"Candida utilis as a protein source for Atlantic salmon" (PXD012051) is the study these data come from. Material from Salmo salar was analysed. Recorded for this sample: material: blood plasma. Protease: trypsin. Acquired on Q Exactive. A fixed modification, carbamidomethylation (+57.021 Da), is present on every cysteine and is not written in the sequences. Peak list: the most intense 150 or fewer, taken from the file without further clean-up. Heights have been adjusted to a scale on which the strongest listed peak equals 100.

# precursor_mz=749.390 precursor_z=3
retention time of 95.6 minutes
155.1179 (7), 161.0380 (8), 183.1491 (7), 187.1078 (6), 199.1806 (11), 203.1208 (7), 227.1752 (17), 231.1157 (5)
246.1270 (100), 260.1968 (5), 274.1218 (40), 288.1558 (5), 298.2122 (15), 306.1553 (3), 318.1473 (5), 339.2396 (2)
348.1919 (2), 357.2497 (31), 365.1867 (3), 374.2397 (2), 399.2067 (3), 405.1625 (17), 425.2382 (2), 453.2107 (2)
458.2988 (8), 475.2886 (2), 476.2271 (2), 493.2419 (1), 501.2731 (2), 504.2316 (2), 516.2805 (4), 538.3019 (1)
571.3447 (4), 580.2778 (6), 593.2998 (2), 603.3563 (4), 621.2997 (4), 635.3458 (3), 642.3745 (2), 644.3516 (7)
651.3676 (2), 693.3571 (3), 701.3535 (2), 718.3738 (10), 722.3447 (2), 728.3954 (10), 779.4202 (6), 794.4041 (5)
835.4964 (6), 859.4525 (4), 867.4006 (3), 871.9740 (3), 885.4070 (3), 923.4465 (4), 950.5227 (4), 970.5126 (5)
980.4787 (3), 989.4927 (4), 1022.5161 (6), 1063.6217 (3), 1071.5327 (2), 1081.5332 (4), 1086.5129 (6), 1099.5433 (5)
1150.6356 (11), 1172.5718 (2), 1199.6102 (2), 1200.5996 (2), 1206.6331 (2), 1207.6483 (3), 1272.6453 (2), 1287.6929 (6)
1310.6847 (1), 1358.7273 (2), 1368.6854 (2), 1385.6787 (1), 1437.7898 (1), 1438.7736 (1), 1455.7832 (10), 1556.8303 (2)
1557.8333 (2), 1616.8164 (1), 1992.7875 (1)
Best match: CIMVSVTPAHSLDYTLTPLK, 99%
Modifications: only the fixed ones; Elemental formula: C100H164N24O30S2; From protein: Alpha-2-macroglobulin (LOC106580921, A0A1S3NRT6); Protein positions: 836-855; Species: Salmo salar; Order taken from the database: C1-I2, S5-V6, S11-L12, Y14-L16, L19-K20
Peak annotations:
187.1078,int. VS
203.1208,int. MV-CO
231.1157,int. MV
246.1270,a2
260.1968,y2
274.1218,b2
288.1558,int. SVT
306.1553,int. PAH
318.1473,int. MVS
339.2396,y3-H2O
357.2497,y3
405.1625,b3
453.2107,int. HSLD
458.2988,y4
504.2316,b4
621.2997,int. PAHSLD
635.3458,y11-H2O++
644.3516,y11++
728.3954,y13++
835.4964,y7
871.9740,y16++
950.5227,y8
1150.6356,y10
1287.6929,y11
1358.7273,y12
1455.7832,y13
1556.8303,y14
1557.8333,y14 isotope